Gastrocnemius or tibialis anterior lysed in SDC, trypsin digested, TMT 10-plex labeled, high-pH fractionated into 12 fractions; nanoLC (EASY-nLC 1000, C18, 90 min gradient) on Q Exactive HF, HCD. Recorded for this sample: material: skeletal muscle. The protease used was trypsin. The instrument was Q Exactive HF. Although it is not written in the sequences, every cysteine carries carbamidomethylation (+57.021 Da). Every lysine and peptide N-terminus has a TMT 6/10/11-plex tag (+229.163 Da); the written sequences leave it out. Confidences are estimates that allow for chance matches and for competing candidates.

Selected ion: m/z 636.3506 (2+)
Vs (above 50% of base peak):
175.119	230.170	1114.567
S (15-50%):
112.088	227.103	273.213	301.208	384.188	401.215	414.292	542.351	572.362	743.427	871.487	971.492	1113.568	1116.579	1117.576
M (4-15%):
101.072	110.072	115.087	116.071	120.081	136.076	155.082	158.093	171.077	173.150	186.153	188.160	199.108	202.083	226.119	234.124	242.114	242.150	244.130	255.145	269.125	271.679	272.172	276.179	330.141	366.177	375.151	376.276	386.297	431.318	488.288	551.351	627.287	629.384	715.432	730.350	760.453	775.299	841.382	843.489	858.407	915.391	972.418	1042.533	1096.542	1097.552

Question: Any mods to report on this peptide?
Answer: Nope.

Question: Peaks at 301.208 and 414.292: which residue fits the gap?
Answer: Observed difference: 113.084. Matching residue: leucine or isoleucine (L/I). Residue mass: 113.084.

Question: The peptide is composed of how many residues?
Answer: Peptide length = 9 residues.

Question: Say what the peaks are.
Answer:
101.07  imm. Q
112.09  imm. R-NH3
158.09  y1-NH3
175.12  y1
230.17  cleaved tag
273.21  a1
301.21  b1
330.14  internal QSN
384.19  y3-NH3
386.30  a2
401.22  y3
414.29  b2
542.35  b3
629.38  b4
715.43  a5
730.35  y6
743.43  b5
841.38  y7-NH3
843.49  a6
858.41  y7
871.49  b6
971.49  y8

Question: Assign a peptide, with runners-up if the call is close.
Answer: AIQSNQPER
Confidence in the match: very strong

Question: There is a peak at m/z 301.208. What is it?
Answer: At m/z 301.208 the ion is b1, which denotes the first residue (A), charge 1+.

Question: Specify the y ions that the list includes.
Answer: y1, y3, y6, y7 and y8.

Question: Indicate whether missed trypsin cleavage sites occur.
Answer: None.